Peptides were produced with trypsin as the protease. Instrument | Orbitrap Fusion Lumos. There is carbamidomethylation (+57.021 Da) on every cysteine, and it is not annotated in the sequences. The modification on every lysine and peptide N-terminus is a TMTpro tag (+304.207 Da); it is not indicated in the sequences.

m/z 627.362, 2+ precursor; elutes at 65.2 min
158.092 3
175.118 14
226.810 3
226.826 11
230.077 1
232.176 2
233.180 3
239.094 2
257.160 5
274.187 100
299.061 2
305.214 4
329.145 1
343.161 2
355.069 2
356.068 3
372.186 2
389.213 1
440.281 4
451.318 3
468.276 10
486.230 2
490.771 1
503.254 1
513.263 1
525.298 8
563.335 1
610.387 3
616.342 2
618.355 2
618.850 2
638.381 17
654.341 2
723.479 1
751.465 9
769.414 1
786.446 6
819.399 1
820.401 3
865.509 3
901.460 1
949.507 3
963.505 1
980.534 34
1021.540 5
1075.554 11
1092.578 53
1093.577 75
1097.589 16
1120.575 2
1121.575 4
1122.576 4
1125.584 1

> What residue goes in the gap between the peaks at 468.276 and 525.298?
gap=57.022; residue=glycine (G); residue mass=57.021

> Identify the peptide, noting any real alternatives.
1. YGLLNDVR: 99%

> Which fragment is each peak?
158.092 (y(1)-NH3), 175.118 (y(1)), 230.077 (internal ND), 257.160 (y(2)-NH3), 274.187 (y(2)), 305.214 (cleaved tag), 329.145 (internal NDV), 343.161 (internal LND), 372.186 (y(3)-NH3), 389.213 (y(3)), 440.281 (a(1)), 468.276 (b(1)), 486.230 (y(4)-NH3), 503.254 (y(4)), 525.298 (b(2)), 610.387 (a(3)), 616.342 (y(5)), 618.355 (precursor-H2O++), 618.850 (precursor-NH3++), 638.381 (b(3)), 751.465 (b(4)), 769.414 (y(7)-NH3), 786.446 (y(7)), 865.509 (b(5)), 963.505 (b(6)-NH3), 980.534 (b(6))

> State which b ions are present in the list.
b1, b2, b3, b4, b5 and b6.

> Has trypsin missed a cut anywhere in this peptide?
None present.

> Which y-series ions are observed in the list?
y1, y2, y3, y4, y5 and y7.

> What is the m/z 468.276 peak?
The peak at m/z 468.276 is the ion b(1), which here means the first residue (Y), charge 1+.